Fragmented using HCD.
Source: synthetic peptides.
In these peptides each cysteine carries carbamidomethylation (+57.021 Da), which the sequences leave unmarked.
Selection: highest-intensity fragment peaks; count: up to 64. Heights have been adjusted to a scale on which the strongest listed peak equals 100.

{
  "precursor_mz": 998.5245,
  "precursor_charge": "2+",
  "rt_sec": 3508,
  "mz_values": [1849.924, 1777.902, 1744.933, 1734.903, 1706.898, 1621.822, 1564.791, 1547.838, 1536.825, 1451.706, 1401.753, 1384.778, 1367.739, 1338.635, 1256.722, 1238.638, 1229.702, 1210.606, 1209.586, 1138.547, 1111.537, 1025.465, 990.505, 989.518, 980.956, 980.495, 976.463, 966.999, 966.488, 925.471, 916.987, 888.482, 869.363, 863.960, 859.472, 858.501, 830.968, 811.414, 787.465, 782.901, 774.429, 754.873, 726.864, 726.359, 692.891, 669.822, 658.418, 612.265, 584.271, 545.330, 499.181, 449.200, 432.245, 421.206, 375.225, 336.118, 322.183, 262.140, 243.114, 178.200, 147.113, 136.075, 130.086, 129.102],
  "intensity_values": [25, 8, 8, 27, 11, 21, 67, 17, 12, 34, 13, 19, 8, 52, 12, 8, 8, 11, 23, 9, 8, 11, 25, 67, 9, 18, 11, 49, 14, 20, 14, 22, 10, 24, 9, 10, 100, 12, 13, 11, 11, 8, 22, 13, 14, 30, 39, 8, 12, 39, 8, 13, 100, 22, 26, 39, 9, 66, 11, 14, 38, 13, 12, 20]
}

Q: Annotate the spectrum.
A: 147.113 -> y1 +K | 262.140 -> y2 +D | 375.225 -> y3 +L | 432.245 -> y4 +G | 545.330 -> y5 +L | 658.418 -> y6 +L | 787.465 -> y7 +E | 858.501 -> y8 +A | 1256.722 -> y11 +ERI | 1384.778 -> y13 +GA | 692.891 -> y13(2+) | 1547.838 -> y14 +Y | 774.429 -> y14(2+) | 830.968 -> y15(2+) +L | 888.482 -> y16(2+) +D | 916.987 -> y17(2+) +G | 336.118 -> b3 +YGD | 449.200 -> b4 +L | 612.265 -> b5 +Y | 869.363 -> b8 +GAE | 1025.465 -> b9 +R | 1138.547 -> b10 +I | 1209.586 -> b11 +A | 1338.635 -> b12 +E | 669.822 -> b12(2+) | 1451.706 -> b13 +L | 726.359 -> b13(2+) | 1564.791 -> b14 +L | 782.901 -> b14(2+) | 1621.822 -> b15 +G | 811.414 -> b15(2+) | 1734.903 -> b16 +L | 1849.924 -> b17 +D | 925.471 -> b17(2+) | 129.102 -> y1-18 | 130.086 -> y1-17 | 1367.739 -> y13-17 | 421.206 -> a4 | 584.271 -> a5 | 989.518 -> p-18(2+) | 136.075 -> Imm-Y | 726.864 -> b13(2+) M+1

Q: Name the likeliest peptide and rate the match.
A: YGDLYGAERIAELLGLDK
ID confidence: 99%

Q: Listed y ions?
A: y1, y2, y3, y4, y5, y6, y7, y8, y11, y13, y14, y15, y16 and y17.

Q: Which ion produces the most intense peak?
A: The ion y4 accounts for m/z 432.245: the last 4 residues (GLDK), charge 1+.